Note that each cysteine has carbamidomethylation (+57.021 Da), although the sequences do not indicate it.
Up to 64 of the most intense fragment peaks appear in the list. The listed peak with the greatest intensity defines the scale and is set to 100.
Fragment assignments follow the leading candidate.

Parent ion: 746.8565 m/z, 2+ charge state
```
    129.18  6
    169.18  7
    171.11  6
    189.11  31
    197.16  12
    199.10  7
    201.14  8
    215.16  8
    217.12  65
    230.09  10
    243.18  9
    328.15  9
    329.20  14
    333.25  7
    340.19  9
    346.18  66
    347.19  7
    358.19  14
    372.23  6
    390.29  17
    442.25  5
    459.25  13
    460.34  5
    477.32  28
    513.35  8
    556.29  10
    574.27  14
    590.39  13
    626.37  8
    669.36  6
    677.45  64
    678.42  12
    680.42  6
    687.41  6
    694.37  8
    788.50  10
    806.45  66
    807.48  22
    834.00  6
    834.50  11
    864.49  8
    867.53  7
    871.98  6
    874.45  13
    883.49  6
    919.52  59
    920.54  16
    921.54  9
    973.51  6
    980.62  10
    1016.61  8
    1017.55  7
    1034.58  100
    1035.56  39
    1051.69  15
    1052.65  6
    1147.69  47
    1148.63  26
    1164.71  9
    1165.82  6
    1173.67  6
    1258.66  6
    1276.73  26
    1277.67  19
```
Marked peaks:
y1-18 129.18
a2 189.11
b2-18 199.10
b2 217.12
b3-18 328.15
b3-17 329.20
y3 333.25
b3 346.18
y4-18 372.23
y4 390.29
b4-17 442.25
b4 459.25
y5 477.32
b5-18 556.29
b5 574.27
y6 590.39
b6-18 669.36
y7 677.45
y7 13C 678.42
b6 687.41
y13-18^2 694.37
y8-18 788.50
y8 806.45
y8 13C 807.48
y9 919.52
y9 13C 920.54
b9 or y10-18 1016.61
y10 1034.58
y10 13C 1035.56
y11 1147.69
y11 13C 1148.63
y12-18 1258.66
y12 1276.73
y12 13C 1277.67
Ranking:
1. SEELDLESLSGGEK: 99%
Molecular formula: C61H101N15O28 | Calculated monoisotopic mass: 1491.6940 Da | Mass error: +2.9 ppm | Backbone bonds with an ion: 10 of 13 | Species: Nitrosopumilus maritimus | Residues the ladder does not order: S1-E2, G12-K14

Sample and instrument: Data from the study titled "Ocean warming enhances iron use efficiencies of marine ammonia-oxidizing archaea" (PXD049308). This sample is of Nitrosopumilus maritimus SCM1 origin. The sample: strain: SCM1; material: whole cells; medium: trace metal clean medium with 1 mM ammonia. Proteins were digested with trypsin. The instrument in this experiment was Orbitrap Fusion. Fragments were measured at unit resolution, so match them within 0.5 m/z.